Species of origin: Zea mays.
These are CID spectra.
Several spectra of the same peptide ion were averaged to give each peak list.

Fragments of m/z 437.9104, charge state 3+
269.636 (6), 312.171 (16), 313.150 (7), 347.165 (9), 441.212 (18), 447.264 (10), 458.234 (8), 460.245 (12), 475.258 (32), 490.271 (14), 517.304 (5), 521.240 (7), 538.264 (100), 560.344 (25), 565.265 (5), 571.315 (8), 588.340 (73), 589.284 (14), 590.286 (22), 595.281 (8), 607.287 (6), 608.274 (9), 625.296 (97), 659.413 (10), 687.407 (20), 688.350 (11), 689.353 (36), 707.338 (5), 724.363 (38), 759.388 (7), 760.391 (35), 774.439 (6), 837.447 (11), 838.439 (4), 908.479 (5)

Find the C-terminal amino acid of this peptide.
R = arginine.

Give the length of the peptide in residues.
Residues: 12.

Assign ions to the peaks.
{"538.26": "y4", "625.30": "y5", "588.34": "b6", "724.36": "y6", "475.26": "b5", "560.34": "a6", "687.41": "b7", "441.21": "y3", "312.17": "y2", "837.45": "y7", "447.26": "a5", "659.41": "a7", "608.27": "y5-NH3", "347.17": "internal FGAA", "571.32": "b6-NH3", "458.23": "b5-NH3", "313.15": "y5²⁺", "521.24": "y4-NH3", "269.64": "y4²⁺", "607.29": "y5-H2O", "774.44": "b8", "707.34": "y6-NH3", "908.48": "y8", "838.44": "y7 13C"}

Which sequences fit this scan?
{"KFGAALVSPEHR": "confident, 99%"}

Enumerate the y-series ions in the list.
y2, y3, y4, y5, y6, y7 and y8.